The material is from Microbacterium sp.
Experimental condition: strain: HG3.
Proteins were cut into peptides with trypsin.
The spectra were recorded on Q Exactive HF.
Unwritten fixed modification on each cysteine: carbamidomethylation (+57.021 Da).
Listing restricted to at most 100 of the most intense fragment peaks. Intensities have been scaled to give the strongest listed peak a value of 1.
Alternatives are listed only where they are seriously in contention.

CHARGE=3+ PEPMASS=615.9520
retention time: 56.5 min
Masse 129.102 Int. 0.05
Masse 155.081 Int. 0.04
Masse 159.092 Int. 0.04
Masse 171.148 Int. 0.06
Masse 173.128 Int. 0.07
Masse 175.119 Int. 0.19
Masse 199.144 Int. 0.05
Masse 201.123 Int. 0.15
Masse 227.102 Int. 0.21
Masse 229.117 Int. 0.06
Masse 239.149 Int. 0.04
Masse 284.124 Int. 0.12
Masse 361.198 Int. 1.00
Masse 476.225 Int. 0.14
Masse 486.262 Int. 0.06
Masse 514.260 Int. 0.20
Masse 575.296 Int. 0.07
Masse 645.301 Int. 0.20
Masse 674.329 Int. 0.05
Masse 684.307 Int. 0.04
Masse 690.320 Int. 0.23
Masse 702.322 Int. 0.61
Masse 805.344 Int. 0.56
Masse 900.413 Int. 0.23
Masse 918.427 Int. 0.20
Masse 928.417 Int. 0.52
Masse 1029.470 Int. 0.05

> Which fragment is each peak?
155.081 [GP internal], 159.092 [imm W], 175.119 [y1], 201.123 [ID-28 internal], 227.102 [PE internal], 229.117 [ID internal], 239.149 [b2-17], 284.124 [GPE internal], 361.198 [y2], 476.225 [y3], 486.262 [a4], 514.260 [b4], 575.296 [y4], 645.301 [b5], 674.329 [a6], 684.307 [b6-18], 690.320 [y5], 702.322 [b6], 805.344 [y6], 900.413 [y7-18], 918.427 [y7], 928.417 [b8], 1029.470 [y8-18]

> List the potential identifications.
1. VREEMGPEIDDVDWR (confidence 0.99)

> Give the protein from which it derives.
Twin-arginine translocase TatA/TatE family subunit (NMQ05_11745, A0ACD4B338, Microbacterium maritypicum), residues 51 to 65 (not unique: other genes encoding it, 1).

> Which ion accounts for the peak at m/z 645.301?
The annotation at m/z 645.301 is b5, which stands for the first 5 residues (VREEM), charge 1+.

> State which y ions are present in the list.
y1, y2, y3, y4, y5, y6 and y7.

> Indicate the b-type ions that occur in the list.
b4, b5, b6 and b8.